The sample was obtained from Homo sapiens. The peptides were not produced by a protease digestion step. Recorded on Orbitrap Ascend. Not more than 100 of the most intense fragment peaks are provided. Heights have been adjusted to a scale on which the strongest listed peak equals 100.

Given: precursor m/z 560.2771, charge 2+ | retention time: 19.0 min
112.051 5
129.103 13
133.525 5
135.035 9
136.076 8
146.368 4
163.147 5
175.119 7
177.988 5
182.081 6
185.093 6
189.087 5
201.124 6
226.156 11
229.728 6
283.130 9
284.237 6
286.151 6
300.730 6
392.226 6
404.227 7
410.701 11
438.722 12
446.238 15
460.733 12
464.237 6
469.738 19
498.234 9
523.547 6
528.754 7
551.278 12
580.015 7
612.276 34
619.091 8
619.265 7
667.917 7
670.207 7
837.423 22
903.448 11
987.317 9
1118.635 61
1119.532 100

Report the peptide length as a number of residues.
9 residues long.

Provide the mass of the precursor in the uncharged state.
1118.540 Da, found by subtracting 1.00728 from the m/z and multiplying the difference by 2.

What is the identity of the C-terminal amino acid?
The residue is tyrosine (Y).

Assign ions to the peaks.
y1 +Y (182.081); y2 +T (283.130); b2 +RE (286.151); b4 +PD (498.234); b5 +N (612.276); b7 +PK (837.423); b8^2 +T (469.738); b7-NH3^2 (410.701); b8-H2O^2 (460.733); imm(Y) (136.076)

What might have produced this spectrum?
REPDNPKTY
Match probability: 99%

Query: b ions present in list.
b2, b4, b5, b7 and b8.

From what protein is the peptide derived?
Nitric oxide synthase 3 (NOS3, P29474), residues 1079 to 1087.

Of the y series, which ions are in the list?
y1 and y2.

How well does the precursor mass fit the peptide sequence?
Error in ppm: +3.6 (calculated m/z 560.2751).